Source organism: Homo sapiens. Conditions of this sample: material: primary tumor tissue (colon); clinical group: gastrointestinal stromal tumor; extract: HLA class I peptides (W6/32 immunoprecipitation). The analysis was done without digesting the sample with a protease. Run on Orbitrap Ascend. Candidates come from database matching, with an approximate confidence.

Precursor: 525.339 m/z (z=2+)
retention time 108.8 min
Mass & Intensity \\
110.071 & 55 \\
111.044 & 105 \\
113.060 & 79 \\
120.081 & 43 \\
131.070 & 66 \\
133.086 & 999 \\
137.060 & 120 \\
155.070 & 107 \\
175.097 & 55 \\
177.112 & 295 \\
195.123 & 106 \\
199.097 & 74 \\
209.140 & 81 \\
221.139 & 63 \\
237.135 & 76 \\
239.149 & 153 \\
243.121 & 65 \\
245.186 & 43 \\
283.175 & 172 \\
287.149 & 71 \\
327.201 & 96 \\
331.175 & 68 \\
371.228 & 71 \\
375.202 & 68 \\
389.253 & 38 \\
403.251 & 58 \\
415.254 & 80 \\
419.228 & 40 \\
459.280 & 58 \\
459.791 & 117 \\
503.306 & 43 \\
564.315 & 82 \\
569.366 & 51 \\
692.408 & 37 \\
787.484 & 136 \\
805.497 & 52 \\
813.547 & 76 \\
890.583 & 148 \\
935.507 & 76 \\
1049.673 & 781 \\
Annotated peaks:
245.19 y2 +LL
813.55 y7
237.14 b2 +HV
564.32 b5 +DLV
692.41 b6 +K
805.50 b7 +L
403.25 b7^2
459.79 b8^2 +L
787.48 b7-18
209.14 a2
1049.67 precursor
110.07 imm. H
Ranking:
  HVDLVKLLL (uncertain)
  HVDIVKLLL (outside chance)